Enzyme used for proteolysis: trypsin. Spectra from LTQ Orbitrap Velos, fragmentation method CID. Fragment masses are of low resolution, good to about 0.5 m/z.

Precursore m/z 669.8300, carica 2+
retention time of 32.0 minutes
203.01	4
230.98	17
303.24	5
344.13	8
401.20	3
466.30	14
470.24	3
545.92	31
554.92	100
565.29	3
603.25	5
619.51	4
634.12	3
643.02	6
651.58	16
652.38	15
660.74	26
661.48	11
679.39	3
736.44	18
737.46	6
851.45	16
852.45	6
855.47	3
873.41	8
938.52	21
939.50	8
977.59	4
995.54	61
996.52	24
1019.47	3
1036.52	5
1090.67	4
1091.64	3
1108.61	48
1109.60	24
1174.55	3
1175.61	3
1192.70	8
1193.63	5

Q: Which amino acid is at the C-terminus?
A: K = lysine.

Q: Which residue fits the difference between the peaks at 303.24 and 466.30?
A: Observed difference: 163.06. Matching residue: tyrosine (Y). Residue mass: 163.06.

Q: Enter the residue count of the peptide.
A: Residues: 13.

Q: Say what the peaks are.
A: 203.01 a2, 230.98 b2, 303.24 y3, 344.13 b3, 401.20 b4, 466.30 y4, 470.24 b5-H2O, 545.92 y11-H2O(2+), 554.92 y11(2+), 565.29 y5, 603.25 b6, 619.51 y12(2+), 660.74 parent-H2O(2+), 679.39 y6, 736.44 y7, 737.46 y7 isotope, 851.45 y8, 852.45 y8 isotope, 855.47 b9-H2O, 873.41 b9, 938.52 y9, 939.50 y9 isotope, 977.59 y10-H2O, 995.54 y10, 996.52 y10 isotope, 1019.47 b10-NH3, 1036.52 b10, 1090.67 y11-H2O, 1108.61 y11, 1109.60 y11 isotope, 1174.55 b12-H2O, 1192.70 b12, 1193.63 b12 isotope

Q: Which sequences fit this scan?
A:
1) TELGSDGNVYGVK (99%)

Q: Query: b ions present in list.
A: b2, b3, b4, b6, b9, b10 and b12.

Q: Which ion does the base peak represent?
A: m/z 554.92: y11(2+), the last 11 residues (LGSDGNVYGVK), charge 2+.

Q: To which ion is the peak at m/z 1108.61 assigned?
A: The peak at m/z 1108.61 is y11: the last 11 residues (LGSDGNVYGVK), charge 1+.

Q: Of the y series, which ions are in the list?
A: y3, y4, y5, y6, y7, y8, y9, y10, y11 and y12.